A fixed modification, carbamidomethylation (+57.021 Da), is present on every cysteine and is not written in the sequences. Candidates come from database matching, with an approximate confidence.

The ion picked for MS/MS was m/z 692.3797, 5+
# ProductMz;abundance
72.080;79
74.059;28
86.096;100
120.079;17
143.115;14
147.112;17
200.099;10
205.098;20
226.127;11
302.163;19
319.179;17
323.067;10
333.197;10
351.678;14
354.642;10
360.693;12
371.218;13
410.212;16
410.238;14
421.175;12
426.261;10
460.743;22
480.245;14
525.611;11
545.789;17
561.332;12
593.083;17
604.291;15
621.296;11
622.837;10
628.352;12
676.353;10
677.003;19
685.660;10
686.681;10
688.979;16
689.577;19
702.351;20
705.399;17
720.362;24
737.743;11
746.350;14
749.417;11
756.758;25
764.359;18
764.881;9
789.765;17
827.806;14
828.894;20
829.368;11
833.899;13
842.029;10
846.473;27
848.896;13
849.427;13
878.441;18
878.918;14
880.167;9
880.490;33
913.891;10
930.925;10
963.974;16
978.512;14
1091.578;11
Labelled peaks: none
First choice: no reliable match
Precursor neutral mass: 3456.862 Da

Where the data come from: The biological material was derived from Morus alba. Experimental condition: material: suspension culture cells; extract: total protein, phenol extraction, tryptic digest; treatment: control (unelicited); time: 24 h. Proteins were subjected to digestion with trypsin. These are CID spectra acquired on 6550 iFunnel Q-TOF LC/MS.